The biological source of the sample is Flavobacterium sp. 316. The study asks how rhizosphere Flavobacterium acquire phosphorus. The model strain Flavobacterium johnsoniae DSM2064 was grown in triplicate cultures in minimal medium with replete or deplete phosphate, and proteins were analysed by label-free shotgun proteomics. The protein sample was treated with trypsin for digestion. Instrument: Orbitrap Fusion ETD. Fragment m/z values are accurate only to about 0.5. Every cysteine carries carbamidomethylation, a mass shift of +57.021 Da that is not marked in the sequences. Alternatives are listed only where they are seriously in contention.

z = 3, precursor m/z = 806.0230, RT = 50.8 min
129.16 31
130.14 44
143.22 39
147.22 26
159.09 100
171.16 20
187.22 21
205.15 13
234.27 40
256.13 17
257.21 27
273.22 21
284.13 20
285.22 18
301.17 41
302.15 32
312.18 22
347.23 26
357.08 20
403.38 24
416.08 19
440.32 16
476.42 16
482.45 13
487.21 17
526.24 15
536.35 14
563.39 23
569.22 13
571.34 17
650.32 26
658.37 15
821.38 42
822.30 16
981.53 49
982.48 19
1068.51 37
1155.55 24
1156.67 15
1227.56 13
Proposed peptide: GLMTWSVNWDASSCGNSSELSK
Chance of being right: 0.99
Formula: C101H154N28O37S2 | Calculated mass: 2415.0471 Da | Precursor error: +0.0 ppm | Matched intensity: 64% | Bond coverage: 11 of 21 | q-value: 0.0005 | Precursor neutral mass: 2415.047 Da
Peak annotations: W immonium (159.09), y9 (981.53), y1-17 (130.14), y8 or y15^2 (821.38), y2 (234.27), a2 (143.22), y10 (1068.51), y1-18 (129.16), y3 (347.23), y6 (650.32), y1 (147.22), b4 (403.38), y11 (1155.55), y5 (563.39), b2 (171.16), b3-18 (284.13), y9 isotope (982.48), b5-18 (571.34), y4 (476.42), b6-18 (658.37), y11 isotope (1156.67)